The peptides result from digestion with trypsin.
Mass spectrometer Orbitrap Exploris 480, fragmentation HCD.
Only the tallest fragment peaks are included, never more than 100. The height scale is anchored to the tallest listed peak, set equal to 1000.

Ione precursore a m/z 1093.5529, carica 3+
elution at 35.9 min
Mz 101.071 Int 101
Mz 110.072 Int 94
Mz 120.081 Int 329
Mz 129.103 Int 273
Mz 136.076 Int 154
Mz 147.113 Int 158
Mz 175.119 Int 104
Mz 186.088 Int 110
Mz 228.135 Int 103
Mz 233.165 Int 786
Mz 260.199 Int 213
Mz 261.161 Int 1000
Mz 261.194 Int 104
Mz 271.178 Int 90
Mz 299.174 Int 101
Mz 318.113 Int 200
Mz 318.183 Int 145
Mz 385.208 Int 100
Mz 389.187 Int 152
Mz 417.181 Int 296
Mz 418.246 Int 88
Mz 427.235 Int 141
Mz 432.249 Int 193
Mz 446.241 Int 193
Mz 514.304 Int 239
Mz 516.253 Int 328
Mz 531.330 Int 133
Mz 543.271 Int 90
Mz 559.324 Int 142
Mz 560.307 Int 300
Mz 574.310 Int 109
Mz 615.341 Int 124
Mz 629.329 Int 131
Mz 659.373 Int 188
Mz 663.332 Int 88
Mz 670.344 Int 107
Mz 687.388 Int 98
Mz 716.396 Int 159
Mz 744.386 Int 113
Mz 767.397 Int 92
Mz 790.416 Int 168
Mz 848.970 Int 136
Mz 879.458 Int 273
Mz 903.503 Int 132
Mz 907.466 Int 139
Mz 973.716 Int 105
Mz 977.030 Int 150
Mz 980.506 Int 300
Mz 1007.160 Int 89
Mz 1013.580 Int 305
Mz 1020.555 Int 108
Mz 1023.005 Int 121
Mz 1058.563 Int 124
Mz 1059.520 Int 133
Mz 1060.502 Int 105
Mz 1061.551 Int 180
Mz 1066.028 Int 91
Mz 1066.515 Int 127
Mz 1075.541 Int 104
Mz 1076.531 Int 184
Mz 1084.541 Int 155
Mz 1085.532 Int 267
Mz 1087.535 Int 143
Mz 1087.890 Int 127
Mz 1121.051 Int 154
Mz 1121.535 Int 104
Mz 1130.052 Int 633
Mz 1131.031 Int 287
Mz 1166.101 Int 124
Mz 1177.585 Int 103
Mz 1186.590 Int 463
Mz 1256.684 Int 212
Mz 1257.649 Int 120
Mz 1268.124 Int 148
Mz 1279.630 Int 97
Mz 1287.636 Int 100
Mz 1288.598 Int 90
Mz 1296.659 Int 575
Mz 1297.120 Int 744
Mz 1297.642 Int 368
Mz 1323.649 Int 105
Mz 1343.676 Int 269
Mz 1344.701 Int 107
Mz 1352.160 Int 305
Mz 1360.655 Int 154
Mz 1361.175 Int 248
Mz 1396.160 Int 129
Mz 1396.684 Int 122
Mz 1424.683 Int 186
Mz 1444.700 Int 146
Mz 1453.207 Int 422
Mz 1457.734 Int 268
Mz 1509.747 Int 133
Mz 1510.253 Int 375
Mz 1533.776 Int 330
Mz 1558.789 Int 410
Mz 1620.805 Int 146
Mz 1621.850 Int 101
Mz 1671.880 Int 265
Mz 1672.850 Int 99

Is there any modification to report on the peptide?
Nope.

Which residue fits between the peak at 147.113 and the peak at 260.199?
Observed 113.086, residue mass 113.084, matched to leucine or isoleucine (L/I).

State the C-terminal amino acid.
The residue is lysine (K).

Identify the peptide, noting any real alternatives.
IFLGGAQGYIAGSGTQHSPNGGFGTLMVQGDLK - 0.99

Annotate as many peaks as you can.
[(147.113, "y1"), (260.199, "y2"), (432.249, "y4"), (560.307, "y5"), (659.373, "y6"), (790.416, "y7"), (903.503, "y8"), (1061.551, "y10"), (1533.776, "y15"), (767.397, "y15^2"), (1620.805, "y16"), (1066.028, "y21^2"), (1130.052, "y23^2"), (1186.590, "y24^2"), (1268.124, "y25^2"), (1360.655, "y27^2"), (1396.160, "y28^2"), (1424.683, "y29^2"), (1453.207, "y30^2"), (1509.747, "y31^2"), (261.161, "b2"), (559.324, "b6"), (687.388, "b7"), (907.466, "b9"), (1020.555, "b10"), (129.103, "y1-H2O"), (543.271, "y5-NH3"), (1085.532, "y22-H2O^2"), (1121.051, "y23-H2O^2"), (1121.535, "y23-NH3^2"), (1177.585, "y24-H2O^2"), (1287.636, "y26-H2O^2"), (1352.160, "y27-NH3^2"), (1444.700, "y30-NH3^2"), (233.165, "a2"), (531.330, "a6"), (1087.535, "precursor-H2O^3"), (1087.890, "precursor-NH3^3"), (186.088, "internal QG"), (228.135, "internal VQ"), (299.174, "internal LGGA"), (318.183, "internal FLG"), (101.071, "imm(Q)"), (110.072, "imm(H)"), (120.081, "imm(F)"), (136.076, "imm(Y)"), (1510.253, "y31^2 13C")]
Apparently also in the isolation window: MADVVITNSYITYTTPELR, 2+, precursor 1094.06. Ions: y1 175.119, b3 318.113, b4 417.181, y4 514.304, b5 516.253, y6 716.396, y7 879.458, y8 980.506, y12 1457.734, y13 1558.789